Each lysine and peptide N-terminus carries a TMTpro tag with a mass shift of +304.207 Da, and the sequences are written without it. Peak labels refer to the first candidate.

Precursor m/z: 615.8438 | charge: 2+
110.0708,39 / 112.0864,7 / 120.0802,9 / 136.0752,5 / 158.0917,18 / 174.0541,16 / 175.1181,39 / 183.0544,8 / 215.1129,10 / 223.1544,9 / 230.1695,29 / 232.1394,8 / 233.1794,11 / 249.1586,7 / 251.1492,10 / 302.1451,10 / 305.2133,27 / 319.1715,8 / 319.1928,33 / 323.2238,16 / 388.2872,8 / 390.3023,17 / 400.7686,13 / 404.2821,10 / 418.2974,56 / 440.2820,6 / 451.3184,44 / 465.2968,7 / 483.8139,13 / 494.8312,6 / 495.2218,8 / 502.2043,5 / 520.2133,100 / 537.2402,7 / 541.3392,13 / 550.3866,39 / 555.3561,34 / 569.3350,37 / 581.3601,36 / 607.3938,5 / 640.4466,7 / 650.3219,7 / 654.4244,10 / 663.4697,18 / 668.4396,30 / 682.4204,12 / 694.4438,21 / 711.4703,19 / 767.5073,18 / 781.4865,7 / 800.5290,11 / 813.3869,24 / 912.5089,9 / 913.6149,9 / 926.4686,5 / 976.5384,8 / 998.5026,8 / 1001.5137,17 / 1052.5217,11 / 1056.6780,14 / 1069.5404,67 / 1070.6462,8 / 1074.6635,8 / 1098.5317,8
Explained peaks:
ion	m/z
y4-NH3	520.2133
b1	418.2974
y1	175.1181
b2	581.3601
intact tag	305.2133
y6	813.3869
b3	694.4438
y1-NH3	158.0917
a1	390.3023
y2-NH3	215.1129
y3-NH3	302.1451
b4	912.5089
y2	232.1394
y3	319.1715
int YIW[+31.9898]	495.2218
immonium R-NH3	112.0864
y4	537.2402
y5	650.3219
immonium Y	136.0752
Candidate peptides: {"LYIW[+31.9898]SGR": "probable"}
Theoretical neutral mass: 1229.6729 Da
Precursor error: +0.1 ppm
Matched intensity: 37%
Cleavages seen: 6 of 6
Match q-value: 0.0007
From protein: Host cell factor 1 (Hcfc1, Q61191)
Residues: 334-340
Organism: Mus musculus

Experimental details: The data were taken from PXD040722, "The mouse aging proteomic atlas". Species of origin: Mus musculus. Recorded for this sample: strain: C57BL/6J; genotype: wild type; mixed in run: ages 6, 15, 24 and 30 months. Cleaved with trypsin. Spectrometer: Orbitrap Fusion Lumos.